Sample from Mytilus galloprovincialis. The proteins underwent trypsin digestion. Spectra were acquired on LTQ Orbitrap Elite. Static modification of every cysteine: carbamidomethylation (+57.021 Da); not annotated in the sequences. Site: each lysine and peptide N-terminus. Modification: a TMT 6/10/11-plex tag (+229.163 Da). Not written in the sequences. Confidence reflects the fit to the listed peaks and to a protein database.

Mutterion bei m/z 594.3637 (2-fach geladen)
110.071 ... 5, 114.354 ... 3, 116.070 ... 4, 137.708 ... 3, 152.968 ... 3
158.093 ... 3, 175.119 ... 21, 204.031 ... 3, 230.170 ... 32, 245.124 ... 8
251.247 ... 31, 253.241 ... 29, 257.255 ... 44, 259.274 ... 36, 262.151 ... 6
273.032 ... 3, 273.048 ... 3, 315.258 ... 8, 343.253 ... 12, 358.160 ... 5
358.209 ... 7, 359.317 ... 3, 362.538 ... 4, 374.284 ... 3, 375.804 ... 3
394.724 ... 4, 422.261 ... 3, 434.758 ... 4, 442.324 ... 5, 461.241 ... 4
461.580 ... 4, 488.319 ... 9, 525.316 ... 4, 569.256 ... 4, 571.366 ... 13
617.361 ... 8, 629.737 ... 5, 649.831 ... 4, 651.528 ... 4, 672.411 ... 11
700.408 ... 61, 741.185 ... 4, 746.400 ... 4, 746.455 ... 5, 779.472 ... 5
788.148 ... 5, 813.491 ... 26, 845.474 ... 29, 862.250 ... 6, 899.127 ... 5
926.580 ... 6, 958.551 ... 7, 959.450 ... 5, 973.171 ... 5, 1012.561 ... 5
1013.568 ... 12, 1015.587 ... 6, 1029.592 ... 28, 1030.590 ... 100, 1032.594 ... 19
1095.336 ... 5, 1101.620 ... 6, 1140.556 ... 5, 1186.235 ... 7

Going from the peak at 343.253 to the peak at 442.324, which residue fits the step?
They sit 99.071 apart, and that matches valine (V) (residue mass 99.068).

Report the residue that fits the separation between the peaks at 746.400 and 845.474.
The distance between the peaks is 99.074, which fits the residue mass of valine (V), 99.068.

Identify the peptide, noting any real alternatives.
IVEELLSR (99%)

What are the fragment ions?
mz,ion
158.093,y1-NH3
175.119,y1
230.170,intact tag
245.124,y2-NH3
262.151,y2
315.258,a1
343.253,b1
358.160,int VEE
358.209,y3-NH3
442.324,b2
488.319,y4
571.366,b3
617.361,y5
672.411,a4
700.408,b4
746.400,y6
813.491,b5
845.474,y7
926.580,b6